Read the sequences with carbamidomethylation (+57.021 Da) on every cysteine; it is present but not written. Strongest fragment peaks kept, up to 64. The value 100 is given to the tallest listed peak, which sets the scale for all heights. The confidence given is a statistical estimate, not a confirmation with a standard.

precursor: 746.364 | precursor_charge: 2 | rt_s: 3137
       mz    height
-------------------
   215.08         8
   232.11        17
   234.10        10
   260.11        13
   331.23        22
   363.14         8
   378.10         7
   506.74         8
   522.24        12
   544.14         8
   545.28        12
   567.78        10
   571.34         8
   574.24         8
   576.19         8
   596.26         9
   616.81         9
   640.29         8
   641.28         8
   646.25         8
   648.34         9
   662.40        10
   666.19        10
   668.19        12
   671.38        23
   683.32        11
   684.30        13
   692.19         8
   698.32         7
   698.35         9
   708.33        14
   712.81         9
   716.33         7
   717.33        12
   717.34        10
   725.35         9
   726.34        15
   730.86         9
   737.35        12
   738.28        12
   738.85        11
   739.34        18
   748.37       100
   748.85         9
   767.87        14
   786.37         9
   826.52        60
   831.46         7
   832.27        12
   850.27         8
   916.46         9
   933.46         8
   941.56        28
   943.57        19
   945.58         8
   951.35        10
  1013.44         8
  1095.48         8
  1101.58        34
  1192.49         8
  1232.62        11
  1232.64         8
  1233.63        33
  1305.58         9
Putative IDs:
1. CVMCDPSVVLALK [0.85]
2. something else [0.15]
Modified residues: only the fixed ones
Monoisotopic mass: 1490.7295 Da
Cleavages seen: 6 of 12
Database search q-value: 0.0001
Cleavage: one end was not made by the enzyme
Residues whose order the peaks leave open: C1-V2, P6-S7, V8-L10, A11-K13
Identified fragments: {"y3": 331.23, "y8": 826.52, "y9": 941.56, "y10": 1101.58, "y11": 1232.64, "y11 2+": 616.81, "b2": 260.11, "b5": 666.19, "b7": 850.27, "b7-H2O": 832.27, "a2": 232.11, "a3": 363.14, "parent-H2O 2+": 737.35}

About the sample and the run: Sample conditions: organism: Macaca fascicularis; material: sperm. The digest was prepared with trypsin. Measured on timsTOF Pro.